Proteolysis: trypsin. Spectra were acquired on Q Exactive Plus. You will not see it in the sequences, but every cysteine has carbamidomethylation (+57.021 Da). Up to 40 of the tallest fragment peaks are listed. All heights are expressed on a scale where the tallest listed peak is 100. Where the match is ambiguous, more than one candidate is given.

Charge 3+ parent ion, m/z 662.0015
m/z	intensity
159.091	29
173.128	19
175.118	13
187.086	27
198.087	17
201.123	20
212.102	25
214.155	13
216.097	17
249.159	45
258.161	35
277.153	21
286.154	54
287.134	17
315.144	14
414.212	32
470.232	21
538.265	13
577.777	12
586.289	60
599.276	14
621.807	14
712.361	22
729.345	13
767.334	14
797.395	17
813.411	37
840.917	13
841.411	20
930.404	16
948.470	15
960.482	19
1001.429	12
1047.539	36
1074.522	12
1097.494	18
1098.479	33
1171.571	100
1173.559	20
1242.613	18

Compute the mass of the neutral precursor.
That works out to 1982.983 Da: (m/z − 1.00728) × 3.

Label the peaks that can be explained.
159.091 → imm. W
198.087 → GSA-H2O internal
212.102 → PN internal
216.097 → GSA internal
258.161 → a_2
286.154 → b_2
287.134 → GSAA internal
315.144 → WQ internal
414.212 → b_3
470.232 → y_4
577.777 → y_10-NH3++
586.289 → y_10++
599.276 → y_5
621.807 → y_11++
712.361 → y_6
729.345 → y_14++
813.411 → b_8
840.917 → y_16-H2O++
841.411 → y_16-NH3++
960.482 → y_8
1074.522 → y_9
1171.571 → b_11
1242.613 → y_11

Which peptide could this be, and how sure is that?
{"VWQLGSAAPNFTLEGHEK": "firm, 99%"}

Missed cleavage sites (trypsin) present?
None.

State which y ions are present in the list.
y4, y5, y6, y8, y9, y10, y11 and y14.